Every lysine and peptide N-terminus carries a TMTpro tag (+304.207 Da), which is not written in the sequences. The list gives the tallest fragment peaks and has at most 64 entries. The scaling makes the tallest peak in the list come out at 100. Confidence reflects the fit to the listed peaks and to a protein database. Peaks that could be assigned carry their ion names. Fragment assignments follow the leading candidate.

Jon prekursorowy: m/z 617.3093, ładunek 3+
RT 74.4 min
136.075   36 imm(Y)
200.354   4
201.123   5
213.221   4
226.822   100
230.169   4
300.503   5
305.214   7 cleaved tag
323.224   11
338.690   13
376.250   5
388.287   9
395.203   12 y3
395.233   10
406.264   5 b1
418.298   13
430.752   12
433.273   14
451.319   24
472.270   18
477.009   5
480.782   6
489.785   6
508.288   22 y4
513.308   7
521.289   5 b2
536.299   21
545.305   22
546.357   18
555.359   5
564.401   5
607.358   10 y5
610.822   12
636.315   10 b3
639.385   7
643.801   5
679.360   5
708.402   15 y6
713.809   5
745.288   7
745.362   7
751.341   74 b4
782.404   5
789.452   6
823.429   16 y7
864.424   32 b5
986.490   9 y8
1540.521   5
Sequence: TDDDLYDTVIGYR - very strong
Mods: only the fixed ones; Molecular formula: C75[13C]7H125N17[15N]2O29; Calculated monoisotopic mass: 1848.9066 Da; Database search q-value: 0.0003

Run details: Enzymatic digestion was performed using trypsin. The spectra were recorded on Orbitrap Fusion Lumos.